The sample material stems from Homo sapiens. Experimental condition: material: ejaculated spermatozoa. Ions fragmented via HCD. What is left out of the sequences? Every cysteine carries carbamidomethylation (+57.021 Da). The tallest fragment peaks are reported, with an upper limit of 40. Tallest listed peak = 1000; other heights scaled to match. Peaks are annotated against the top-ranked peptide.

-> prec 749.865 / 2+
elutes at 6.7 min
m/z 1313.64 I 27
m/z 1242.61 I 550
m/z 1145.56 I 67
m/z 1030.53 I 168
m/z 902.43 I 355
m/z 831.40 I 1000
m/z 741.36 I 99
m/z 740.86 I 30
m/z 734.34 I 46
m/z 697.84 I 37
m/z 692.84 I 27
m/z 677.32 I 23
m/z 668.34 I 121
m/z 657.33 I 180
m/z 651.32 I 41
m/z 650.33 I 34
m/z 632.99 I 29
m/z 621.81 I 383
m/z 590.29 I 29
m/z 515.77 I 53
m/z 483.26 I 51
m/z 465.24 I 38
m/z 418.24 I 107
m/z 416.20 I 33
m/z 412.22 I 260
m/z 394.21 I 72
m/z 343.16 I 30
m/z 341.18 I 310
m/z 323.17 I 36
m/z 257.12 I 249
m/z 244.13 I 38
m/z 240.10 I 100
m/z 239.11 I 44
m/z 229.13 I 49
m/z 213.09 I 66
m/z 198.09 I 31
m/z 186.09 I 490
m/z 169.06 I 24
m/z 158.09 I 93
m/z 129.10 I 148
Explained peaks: {"y4": 418.24, "y6": 590.29, "y7": 677.32, "y8": 734.34, "y9": 831.40, "y9^2": 416.20, "y10": 902.43, "y11": 1030.53, "y11^2": 515.77, "y12": 1145.56, "y13": 1242.61, "y13^2": 621.81, "y14": 1313.64, "y14^2": 657.33, "y15^2": 692.84, "b2": 186.09, "b3": 257.12, "b7": 668.34, "y3-18": 244.13, "b2-17": 169.06, "b3-18": 239.11, "b3-17": 240.10, "b7-18": 650.33, "a2": 158.09, "a3": 229.13, "parent-18^2": 740.86, "parent-17^2": 741.36, "internal-PD": 213.09, "internal-PDK": 341.18, "internal-APDK": 412.22}
Interpretation: NAAPDKAPGSGDRVSG
How sure: 99%
PTMs: none; Chemical formula: C60H99N21O24; Calculated mass: 1497.7172 Da; Matched intensity: 91%; Backbone bonds with an ion: 11 of 15; Source protein: A-kinase anchor protein 3 (AKAP3, O75969); Position in protein: 189-204; Order not fixed by the main ion series: G11-D12, R13-G16